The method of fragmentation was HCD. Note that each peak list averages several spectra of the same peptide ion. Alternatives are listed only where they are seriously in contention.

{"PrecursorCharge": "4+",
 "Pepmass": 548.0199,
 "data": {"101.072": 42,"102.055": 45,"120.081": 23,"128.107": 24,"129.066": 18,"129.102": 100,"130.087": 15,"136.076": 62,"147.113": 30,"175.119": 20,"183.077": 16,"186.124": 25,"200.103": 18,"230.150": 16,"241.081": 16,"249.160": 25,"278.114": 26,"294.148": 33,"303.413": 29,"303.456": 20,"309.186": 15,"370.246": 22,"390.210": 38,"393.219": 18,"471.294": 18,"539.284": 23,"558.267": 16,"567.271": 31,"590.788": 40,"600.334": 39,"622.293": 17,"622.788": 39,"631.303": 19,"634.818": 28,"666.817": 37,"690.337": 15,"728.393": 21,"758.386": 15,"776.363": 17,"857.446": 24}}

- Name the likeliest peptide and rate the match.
  - AGKITEQEAQEM[Oxidation]VDHLVM[Oxidation]K (confidence 0.99)

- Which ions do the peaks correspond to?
  129.10 (y1-H2O); 102.06 (E immonium); 101.07 (a2); 622.79 (y10-NH3++); 600.33 (b6); 666.82 (b12++); 294.15 (y2); 567.27 (y9++); 147.11 (y1); 186.12 (GK internal); 857.45 (b8); 120.08 (b3-H2O++); 370.25 (b4); 728.39 (b7); 631.30 (y10++); 471.29 (b5); 200.10 (AQ internal); 393.22 (y3); 129.07 (b2); 622.29 (y10-H2O++); 230.15 (y2-CH4SO); 558.27 (y9-H2O++); 130.09 (y1-NH3); 758.39 (y6)

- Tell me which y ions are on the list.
  y1, y2, y3, y6, y9 and y10.

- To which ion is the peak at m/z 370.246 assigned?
  The identity of the m/z 370.246 peak is b4: the first 4 residues (AGKI), charge 1+.

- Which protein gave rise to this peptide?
  Formate acetyltransferase 1 (pflB, P09373), residues 294 to 312.

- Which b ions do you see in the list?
  b2, b4, b5, b6, b7, b8 and b12.